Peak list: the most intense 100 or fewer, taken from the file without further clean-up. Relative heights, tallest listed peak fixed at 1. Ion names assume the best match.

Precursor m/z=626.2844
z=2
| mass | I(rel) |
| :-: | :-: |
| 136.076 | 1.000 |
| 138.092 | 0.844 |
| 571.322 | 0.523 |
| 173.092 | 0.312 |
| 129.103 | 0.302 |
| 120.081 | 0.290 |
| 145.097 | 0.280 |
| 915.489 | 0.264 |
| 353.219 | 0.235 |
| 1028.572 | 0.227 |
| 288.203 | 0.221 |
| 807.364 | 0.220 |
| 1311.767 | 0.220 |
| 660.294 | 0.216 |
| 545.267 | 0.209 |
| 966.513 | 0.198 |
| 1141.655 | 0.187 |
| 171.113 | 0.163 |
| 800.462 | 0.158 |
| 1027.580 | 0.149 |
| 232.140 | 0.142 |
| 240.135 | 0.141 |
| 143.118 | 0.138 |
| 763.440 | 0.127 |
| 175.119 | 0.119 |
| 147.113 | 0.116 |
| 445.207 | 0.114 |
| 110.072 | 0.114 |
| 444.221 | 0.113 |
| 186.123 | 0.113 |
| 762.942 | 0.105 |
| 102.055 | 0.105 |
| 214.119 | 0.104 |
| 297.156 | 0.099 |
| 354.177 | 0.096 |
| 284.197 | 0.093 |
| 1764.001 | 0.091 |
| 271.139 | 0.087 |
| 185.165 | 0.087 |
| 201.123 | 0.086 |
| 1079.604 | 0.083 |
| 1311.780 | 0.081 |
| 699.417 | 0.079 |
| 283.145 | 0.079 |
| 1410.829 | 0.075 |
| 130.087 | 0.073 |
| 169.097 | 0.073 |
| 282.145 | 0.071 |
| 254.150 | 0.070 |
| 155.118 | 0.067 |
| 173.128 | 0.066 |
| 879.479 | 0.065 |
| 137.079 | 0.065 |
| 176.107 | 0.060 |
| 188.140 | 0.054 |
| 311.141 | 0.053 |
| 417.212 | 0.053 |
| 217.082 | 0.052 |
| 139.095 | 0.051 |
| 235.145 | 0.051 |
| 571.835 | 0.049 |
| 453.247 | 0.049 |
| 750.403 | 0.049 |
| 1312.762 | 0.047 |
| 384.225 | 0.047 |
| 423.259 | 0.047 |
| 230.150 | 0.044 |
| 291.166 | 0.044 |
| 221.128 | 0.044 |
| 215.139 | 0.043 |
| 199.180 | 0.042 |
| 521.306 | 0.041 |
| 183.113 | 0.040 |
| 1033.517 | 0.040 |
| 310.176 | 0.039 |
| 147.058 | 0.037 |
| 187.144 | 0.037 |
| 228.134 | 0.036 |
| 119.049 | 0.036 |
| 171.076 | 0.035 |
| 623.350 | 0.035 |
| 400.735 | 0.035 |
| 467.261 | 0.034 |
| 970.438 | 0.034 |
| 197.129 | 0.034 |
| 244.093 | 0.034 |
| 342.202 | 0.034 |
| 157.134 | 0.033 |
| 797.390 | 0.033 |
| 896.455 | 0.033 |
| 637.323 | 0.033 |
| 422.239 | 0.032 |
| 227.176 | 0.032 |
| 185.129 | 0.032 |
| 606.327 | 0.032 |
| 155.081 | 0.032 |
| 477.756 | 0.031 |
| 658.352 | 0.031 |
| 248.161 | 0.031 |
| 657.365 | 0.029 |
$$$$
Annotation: y1 +R (175.119) | y2 +G (232.140) | y4 +PD (444.221) | y5 +T (545.267) | y6 +D (660.294) | y7 +F (807.364) | b3 +[Gln->pyro-Glu]-QAV (282.145) | b4 +Y (445.207) | a2 (155.081) | a3 (254.150) | a4 (417.212) | imm F (120.081) | imm Y (136.076) | imm Y 13C (137.079)
Interpretation: [Gln->pyro-Glu]-QAVYFDTPDGR - 0.99
Mods: cyclisation to pyroglutamate on the N-terminus; Elemental formula: C56H78N14O19; Precursor mass error: -2.0 ppm; Bond coverage: 7 of 10; Protein: Aerobic glycerol-3-phosphate dehydrogenase (glpD, P18158); Order taken from the database: Q1-V3, P8-D9

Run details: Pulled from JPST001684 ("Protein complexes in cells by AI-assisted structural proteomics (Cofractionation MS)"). The sample is from Bacillus subtilis subsp. subtilis str. 168. The sample: strain: 168. Proteins were digested with trypsin. Run on Q Exactive.